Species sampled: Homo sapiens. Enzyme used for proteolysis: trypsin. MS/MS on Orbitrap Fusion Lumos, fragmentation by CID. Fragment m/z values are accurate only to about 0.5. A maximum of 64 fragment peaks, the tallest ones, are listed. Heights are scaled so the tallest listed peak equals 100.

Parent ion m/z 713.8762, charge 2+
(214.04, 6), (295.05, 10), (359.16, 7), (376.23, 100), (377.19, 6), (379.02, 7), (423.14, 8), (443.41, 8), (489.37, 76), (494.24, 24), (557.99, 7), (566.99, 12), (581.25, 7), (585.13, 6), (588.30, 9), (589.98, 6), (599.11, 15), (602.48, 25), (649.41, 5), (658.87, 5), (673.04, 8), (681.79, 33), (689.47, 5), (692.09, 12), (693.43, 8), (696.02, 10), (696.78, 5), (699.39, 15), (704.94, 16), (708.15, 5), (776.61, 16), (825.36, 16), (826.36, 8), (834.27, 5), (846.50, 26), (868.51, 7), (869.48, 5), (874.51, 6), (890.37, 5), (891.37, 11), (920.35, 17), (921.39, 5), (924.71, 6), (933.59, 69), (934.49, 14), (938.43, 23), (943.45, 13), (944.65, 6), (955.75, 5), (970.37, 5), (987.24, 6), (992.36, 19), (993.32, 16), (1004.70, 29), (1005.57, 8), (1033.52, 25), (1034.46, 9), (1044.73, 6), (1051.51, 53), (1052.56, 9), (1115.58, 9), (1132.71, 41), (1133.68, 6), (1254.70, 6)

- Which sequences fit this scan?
  FM[Oxidation]QASEDLLK[TMT6plex]
P(correct): 99%

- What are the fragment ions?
  b2: 295.05
y1: 376.23
y1 iso1: 377.19
b3: 423.14
y2: 489.37
b4: 494.24
y8^2: 566.99
b5: 581.25
y3: 602.48
precursor-H2O^2: 704.94
b7: 825.36
b7 iso1: 826.36
y5: 846.50
b8-H2O: 920.35
y6: 933.59
y6 iso1: 934.49
b8: 938.43
y7: 1004.70
y7 iso1: 1005.57
b9-H2O: 1033.52
b9: 1051.51
b9 iso1: 1052.56
y8-NH3: 1115.58
y8: 1132.71
y8 iso1: 1133.68

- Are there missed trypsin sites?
  It has none.

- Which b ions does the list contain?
  b2, b3, b4, b5, b7, b8 and b9.

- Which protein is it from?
  Nucleoside diphosphate kinase A (NME1, P15531), residues 40 to 49; number of other genes with the same peptide: 1.

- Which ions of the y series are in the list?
  y1, y2, y3, y5, y6, y7 and y8.